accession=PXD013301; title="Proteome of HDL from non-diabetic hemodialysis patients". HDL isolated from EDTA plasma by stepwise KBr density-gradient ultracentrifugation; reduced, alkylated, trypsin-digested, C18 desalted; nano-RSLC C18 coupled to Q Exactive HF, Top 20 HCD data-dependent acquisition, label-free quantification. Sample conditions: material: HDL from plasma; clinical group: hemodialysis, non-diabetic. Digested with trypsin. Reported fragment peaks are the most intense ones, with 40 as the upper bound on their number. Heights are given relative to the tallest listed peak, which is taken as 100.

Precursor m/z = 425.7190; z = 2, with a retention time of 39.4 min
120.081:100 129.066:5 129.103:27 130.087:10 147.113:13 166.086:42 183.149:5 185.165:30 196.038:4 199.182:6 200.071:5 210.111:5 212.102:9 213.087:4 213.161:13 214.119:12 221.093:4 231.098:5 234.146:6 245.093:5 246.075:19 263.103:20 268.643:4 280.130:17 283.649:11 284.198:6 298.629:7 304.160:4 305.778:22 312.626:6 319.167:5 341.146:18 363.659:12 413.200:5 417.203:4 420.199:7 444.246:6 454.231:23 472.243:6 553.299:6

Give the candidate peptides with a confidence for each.
AGTELVNF (confidence 95%)

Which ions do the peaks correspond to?
y1 (166.086), y2 (280.130), b2 (129.066), b5 (472.243), y2-NH3 (263.103), b3-H2O (212.102), b4-H2O (341.146), b5-H2O (454.231), b6-H2O (553.299), a5 (444.246), prec-NH3++ (417.203), internal-LV-CO (185.165), internal-TE-H2O (213.087), internal-LV (213.161), internal-VN (214.119), internal-TE (231.098), Imm-F (120.081)

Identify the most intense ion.
m/z 120.081 is due to Imm-F, that is, the immonium ion of phenylalanine.

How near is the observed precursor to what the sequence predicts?
Error in ppm: +0.3 (calculated m/z 425.7189).